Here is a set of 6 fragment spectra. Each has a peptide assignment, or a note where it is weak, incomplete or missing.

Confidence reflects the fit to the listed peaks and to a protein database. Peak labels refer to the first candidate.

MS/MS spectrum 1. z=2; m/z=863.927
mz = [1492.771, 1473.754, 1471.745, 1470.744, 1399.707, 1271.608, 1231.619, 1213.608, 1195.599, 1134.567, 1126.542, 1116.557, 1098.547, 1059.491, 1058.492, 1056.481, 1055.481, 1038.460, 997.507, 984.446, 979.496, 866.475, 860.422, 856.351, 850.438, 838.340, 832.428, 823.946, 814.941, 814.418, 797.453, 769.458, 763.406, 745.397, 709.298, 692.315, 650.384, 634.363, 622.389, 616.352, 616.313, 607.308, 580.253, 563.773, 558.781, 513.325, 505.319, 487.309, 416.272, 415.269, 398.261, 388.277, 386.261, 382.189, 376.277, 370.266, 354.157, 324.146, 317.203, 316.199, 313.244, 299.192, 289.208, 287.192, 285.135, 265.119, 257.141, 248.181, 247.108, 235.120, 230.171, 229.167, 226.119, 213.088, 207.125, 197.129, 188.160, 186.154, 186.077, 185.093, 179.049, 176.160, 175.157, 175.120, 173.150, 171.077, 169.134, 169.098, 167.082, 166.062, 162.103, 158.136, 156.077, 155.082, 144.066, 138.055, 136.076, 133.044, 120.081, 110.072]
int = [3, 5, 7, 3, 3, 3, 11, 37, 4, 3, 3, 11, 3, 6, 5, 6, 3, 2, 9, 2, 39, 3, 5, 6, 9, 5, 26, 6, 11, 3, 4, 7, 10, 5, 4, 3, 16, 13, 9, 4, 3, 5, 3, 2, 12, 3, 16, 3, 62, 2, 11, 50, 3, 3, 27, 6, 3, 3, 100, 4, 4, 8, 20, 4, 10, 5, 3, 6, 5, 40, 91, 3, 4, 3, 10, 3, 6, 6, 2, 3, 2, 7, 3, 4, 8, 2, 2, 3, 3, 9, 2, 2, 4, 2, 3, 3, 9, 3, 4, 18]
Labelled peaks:
110.07 → imm(H)
120.08 → imm(F)
169.13 → internal VP-CO
197.13 → internal VP
207.13 → internal PH-CO
230.17 → cleaved tag
235.12 → internal PH
257.14 → internal HF-CO
285.14 → internal HF
289.21 → a(1)
317.20 → b(1)
376.28 → y(1)
382.19 → internal PHF
388.28 → a(2)
398.26 → b(2)-H2O
416.27 → b(2)
487.31 → y(2)-H2O
505.32 → y(2)
513.33 → b(3)
558.78 → y(7)-H3PO4²⁺
607.31 → y(8)-H3PO4²⁺
616.35 → y(3)-H2O
622.39 → a(4)
634.36 → y(3)
650.38 → b(4)
745.40 → y(4)-H2O
763.41 → y(4)
769.46 → a(5)
797.45 → b(5)
814.94 → parent-H3PO4²⁺
832.43 → y(5)-H3PO4
866.48 → b(6)-H3PO4
979.50 → y(6)-H3PO4
1116.56 → y(7)-H3PO4
1213.61 → y(8)-H3PO4
Candidate: [TMT6plex]-SVPHFS[Phospho]EEEK[TMT6plex]
Confidence: 99%
Chemical formula: C68[13C]8H118N15[15N]2O26P; Observed mass: 1725.839 Da

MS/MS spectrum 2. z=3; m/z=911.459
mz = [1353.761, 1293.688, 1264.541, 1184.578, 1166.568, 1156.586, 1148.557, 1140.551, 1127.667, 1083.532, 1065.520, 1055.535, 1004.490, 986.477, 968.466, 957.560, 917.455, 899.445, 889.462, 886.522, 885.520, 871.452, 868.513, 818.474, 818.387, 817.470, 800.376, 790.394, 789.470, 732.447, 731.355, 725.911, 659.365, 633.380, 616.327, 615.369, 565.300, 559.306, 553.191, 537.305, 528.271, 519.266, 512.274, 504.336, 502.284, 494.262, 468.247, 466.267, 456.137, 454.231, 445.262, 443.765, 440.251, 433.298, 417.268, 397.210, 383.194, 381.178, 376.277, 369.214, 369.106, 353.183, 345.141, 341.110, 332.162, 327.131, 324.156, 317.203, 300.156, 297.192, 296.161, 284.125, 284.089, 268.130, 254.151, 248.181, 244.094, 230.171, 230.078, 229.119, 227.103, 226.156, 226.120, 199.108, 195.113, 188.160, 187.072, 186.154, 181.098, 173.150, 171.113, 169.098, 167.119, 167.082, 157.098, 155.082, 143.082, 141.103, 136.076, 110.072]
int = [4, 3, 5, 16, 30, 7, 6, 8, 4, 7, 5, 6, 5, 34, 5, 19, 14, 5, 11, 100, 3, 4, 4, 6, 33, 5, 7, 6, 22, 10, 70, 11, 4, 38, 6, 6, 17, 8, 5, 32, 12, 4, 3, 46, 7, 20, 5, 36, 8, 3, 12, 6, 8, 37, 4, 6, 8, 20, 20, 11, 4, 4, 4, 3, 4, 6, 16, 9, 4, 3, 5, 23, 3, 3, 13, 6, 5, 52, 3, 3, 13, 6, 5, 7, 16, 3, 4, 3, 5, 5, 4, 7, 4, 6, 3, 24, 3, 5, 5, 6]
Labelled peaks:
141.10 → internal AP-CO
155.08 → internal PG
157.10 → internal GV
167.12 → internal PP-CO
169.10 → internal AP
171.11 → internal GL
181.10 → internal PT-H2O
187.07 → internal EG
195.11 → internal PP
199.11 → internal PT
226.12 → internal APG
227.10 → internal PE
229.12 → internal VE
230.08 → internal GGD
230.17 → cleaved tag
254.15 → internal PGV
284.13 → internal PEG
296.16 → internal PTP
300.16 → internal EGL
317.20 → b(1)
324.16 → internal PPE
376.28 → y(1)
381.18 → internal PPEG
383.19 → internal PGVE
397.21 → internal PEGL
417.27 → a(2)
433.30 → y(2)
443.77 → y(7)²⁺
445.26 → b(2)
454.23 → internal PGVEA
468.25 → internal PEGLA
494.26 → internal PPEGL
502.28 → b(3)
504.34 → y(3)
559.31 → b(4)
565.30 → internal PPEGLA
615.37 → y(4)-H2O
616.33 → b(5)
633.38 → y(4)
725.91 → y(13)²⁺
731.36 → b(6)
732.45 → y(5)
789.47 → y(6)
790.39 → a(7)
800.38 → b(7)-H2O
818.39 → b(7)
868.51 → y(7)-H2O
886.52 → y(7)
889.46 → a(8)
899.45 → b(8)-H2O
917.46 → b(8)
957.56 → y(8)
986.48 → b(9)-H3PO4
1083.53 → b(10)-H3PO4
1127.67 → y(10)
1184.58 → b(11)-H3PO4
1264.54 → b(11)-H2O
1353.76 → y(12)
Candidate: [TMT6plex]-SQGGGDSVS[Phospho]PTPPEGLAPGVEAGK[TMT6plex]
Confidence: 65%
Other possibilities: [TMT6plex]-SQGGGDSVSPT[Phospho]PPEGLAPGVEAGK[TMT6plex] 35%
The fragments leave the site open.
Observed mass: 2731.355 Da

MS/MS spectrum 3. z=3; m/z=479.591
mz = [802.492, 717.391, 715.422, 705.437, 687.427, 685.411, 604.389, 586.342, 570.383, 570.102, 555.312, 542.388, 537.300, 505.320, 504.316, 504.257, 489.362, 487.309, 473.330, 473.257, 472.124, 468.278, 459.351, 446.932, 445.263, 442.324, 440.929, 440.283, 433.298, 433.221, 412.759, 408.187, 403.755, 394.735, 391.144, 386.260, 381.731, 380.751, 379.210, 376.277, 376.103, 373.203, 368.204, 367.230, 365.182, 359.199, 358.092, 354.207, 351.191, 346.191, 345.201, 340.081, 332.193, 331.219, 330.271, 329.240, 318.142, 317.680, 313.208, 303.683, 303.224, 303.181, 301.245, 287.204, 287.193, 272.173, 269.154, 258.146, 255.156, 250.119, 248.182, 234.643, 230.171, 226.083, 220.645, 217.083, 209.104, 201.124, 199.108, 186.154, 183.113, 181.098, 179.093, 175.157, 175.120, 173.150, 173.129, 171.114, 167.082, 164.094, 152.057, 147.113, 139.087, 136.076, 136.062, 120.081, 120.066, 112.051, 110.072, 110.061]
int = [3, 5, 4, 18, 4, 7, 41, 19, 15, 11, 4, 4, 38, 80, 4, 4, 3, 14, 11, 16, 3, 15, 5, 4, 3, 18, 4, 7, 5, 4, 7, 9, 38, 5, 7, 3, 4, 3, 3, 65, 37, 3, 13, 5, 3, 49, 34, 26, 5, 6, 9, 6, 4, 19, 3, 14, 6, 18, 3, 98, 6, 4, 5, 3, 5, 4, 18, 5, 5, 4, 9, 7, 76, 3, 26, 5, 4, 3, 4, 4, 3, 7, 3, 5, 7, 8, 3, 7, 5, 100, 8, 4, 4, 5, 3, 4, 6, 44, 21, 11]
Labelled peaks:
110.07 → imm(H)
230.17 → cleaved tag
234.64 → b(2)²⁺
269.15 → b(3)-H3PO4²⁺
303.22 → a(1)
317.68 → b(4)-H3PO4²⁺
318.14 → b(3)²⁺
331.22 → b(1)
368.20 → b(5)-H3PO4²⁺
376.28 → y(1)
408.19 → b(5)-H2O²⁺
440.28 → a(2)
446.93 → parent-H3PO4³⁺
468.28 → b(2)
487.31 → y(2)-H2O
505.32 → y(2)
537.30 → b(3)-H3PO4
604.39 → y(3)
687.43 → y(4)-H2O
705.44 → y(4)
802.49 → y(5)
Candidate: [TMT6plex]-THS[Phospho]PTVEK[TMT6plex]
Confidence: 99%
Chemical formula: C54[13C]8H104N13[15N]2O21P; Observed mass: 1435.751 Da

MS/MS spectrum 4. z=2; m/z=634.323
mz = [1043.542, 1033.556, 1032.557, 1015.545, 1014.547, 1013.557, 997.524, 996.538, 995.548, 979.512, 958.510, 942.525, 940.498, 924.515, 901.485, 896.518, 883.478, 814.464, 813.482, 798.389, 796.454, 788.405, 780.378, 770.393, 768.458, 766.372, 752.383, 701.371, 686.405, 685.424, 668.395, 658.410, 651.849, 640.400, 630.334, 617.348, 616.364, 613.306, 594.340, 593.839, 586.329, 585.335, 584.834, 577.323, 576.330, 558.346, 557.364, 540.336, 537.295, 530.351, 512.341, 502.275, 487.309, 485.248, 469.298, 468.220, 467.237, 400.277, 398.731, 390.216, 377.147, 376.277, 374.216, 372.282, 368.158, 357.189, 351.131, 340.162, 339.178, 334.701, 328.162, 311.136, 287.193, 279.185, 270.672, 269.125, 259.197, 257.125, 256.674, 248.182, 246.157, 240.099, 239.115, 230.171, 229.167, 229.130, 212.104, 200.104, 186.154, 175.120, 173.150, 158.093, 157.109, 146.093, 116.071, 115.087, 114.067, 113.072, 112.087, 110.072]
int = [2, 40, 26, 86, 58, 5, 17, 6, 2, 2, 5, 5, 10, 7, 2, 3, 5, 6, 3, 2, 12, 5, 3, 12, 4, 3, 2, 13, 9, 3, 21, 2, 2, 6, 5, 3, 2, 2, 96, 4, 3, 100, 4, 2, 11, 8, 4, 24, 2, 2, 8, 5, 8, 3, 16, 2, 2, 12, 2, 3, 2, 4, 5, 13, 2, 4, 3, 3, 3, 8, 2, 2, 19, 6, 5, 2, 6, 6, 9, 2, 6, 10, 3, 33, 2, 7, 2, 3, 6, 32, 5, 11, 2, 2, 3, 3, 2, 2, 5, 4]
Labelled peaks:
112.09 → imm(R-NH3)
157.11 → y(1)-H2O
158.09 → y(1)-NH3
175.12 → y(1)
229.13 → y(2)-NH3
230.17 → cleaved tag
246.16 → y(2)
259.20 → a(1)
287.19 → b(1)
328.16 → internal AQQ
357.19 → y(3)-NH3
372.28 → a(2)
374.22 → y(3)
400.28 → b(2)
469.30 → b(3)-H3PO4
485.25 → y(4)-NH3
502.28 → y(4)
540.34 → b(4)-H3PO4
585.34 → parent-H3PO4²⁺
613.31 → y(5)-NH3
630.33 → y(5)
668.40 → b(5)-H3PO4
701.37 → y(6)
766.37 → b(5)
770.39 → y(7)-H3PO4
796.45 → b(6)-H3PO4
883.48 → y(8)-H3PO4
924.52 → b(7)-H3PO4
995.55 → b(8)-H3PO4
Candidate: [TMT6plex]-GLS[Phospho]AQQQAR
Confidence: 99%
Chemical formula: C46[13C]4H88N16[15N]O19P; Observed mass: 1266.631 Da

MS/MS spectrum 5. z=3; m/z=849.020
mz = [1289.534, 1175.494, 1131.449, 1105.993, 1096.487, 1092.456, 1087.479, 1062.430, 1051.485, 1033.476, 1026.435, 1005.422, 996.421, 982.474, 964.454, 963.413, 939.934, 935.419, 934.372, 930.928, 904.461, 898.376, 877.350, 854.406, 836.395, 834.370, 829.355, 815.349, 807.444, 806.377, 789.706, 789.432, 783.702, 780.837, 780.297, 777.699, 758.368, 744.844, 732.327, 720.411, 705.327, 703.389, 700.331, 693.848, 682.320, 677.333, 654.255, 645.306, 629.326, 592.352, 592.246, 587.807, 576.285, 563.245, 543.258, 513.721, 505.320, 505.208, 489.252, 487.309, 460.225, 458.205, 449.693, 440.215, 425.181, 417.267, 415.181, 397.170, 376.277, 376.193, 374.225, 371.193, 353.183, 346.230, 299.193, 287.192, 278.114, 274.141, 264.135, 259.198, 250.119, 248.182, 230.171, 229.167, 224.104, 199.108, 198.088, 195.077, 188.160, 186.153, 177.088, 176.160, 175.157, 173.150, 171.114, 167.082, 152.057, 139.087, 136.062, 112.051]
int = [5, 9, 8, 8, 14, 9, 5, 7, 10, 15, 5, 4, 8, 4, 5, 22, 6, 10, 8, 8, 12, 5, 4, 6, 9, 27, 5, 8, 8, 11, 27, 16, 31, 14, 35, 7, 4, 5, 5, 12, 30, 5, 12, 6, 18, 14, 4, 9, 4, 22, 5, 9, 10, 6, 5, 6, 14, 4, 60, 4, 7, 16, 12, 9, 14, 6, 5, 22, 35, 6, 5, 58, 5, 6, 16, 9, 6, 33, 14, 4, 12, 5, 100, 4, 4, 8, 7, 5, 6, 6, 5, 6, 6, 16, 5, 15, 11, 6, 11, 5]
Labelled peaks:
230.17 → cleaved tag
259.20 → a(1)
287.19 → b(1)
346.23 → a(2)
374.23 → b(2)
376.28 → y(1)
487.31 → y(2)-H2O
489.25 → b(3)
505.32 → y(2)
576.29 → b(4)
587.81 → y(8)-H3PO4²⁺
592.35 → y(3)
677.33 → a(5)
703.39 → y(4)-NH3
705.33 → b(5)
720.41 → y(4)
780.84 → b(12)-H3PO4²⁺
789.43 → y(5)-H3PO4
806.38 → a(6)
834.37 → b(6)
904.46 → y(6)-H3PO4
935.42 → a(7)
963.41 → b(7)
1092.46 → b(8)
1175.49 → b(9)-H3PO4
1289.53 → b(10)-H3PO4
Candidate: [TMT6plex]-GSDSEEEET[Phospho]NRDS[Phospho]QSEK[TMT6plex]
Confidence: 99%
Chemical formula: C88[13C]8H157N25[15N]2O49P2; Observed mass: 2544.038 Da

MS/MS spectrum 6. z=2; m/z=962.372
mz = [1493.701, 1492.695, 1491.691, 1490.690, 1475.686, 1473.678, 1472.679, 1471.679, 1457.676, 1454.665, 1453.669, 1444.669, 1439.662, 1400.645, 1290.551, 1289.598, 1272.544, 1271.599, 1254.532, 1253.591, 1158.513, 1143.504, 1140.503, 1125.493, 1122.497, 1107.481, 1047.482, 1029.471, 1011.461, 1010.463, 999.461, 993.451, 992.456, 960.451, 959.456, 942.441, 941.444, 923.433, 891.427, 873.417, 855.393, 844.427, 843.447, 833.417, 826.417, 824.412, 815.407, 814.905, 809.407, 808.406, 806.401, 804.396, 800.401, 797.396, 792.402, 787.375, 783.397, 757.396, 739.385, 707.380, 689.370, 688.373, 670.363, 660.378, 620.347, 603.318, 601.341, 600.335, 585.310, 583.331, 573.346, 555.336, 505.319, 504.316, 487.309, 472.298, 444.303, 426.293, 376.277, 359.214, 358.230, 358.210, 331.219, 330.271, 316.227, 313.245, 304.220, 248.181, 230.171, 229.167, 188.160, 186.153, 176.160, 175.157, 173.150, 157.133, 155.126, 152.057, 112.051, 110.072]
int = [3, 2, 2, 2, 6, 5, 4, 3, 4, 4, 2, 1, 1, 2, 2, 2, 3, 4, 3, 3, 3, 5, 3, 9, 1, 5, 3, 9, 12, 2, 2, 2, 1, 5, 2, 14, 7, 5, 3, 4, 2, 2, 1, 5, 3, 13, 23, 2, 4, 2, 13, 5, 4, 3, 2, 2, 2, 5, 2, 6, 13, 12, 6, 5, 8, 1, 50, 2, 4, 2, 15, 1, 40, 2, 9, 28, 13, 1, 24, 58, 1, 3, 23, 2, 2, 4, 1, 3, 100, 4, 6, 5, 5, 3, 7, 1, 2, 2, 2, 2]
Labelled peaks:
230.17 → cleaved tag
331.22 → a(1)
359.21 → b(1)
376.28 → y(1)
444.30 → a(2)
472.30 → b(2)
487.31 → y(2)-H2O
505.32 → y(2)
573.35 → a(3)
583.33 → b(3)-H2O
601.34 → b(3)
603.32 → y(3)-NH3
620.35 → y(3)
660.38 → a(4)
670.36 → b(4)-H2O
688.37 → b(4)
689.37 → y(4)-H3PO4
757.40 → b(5)-H3PO4
804.40 → y(5)-H3PO4
Candidate: [TMT6plex]-ELESS[Phospho]S[Phospho]DS[Phospho]DEK[TMT6plex]
Confidence: 85%
Other possibilities: [TMT6plex]-ELES[Phospho]SS[Phospho]DS[Phospho]DEK[TMT6plex] 10%
The fragments leave the site open.
Chemical formula: C63[13C]8H119N14[15N]2O39P3; Observed mass: 1922.729 Da

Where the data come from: The material is from Mus musculus. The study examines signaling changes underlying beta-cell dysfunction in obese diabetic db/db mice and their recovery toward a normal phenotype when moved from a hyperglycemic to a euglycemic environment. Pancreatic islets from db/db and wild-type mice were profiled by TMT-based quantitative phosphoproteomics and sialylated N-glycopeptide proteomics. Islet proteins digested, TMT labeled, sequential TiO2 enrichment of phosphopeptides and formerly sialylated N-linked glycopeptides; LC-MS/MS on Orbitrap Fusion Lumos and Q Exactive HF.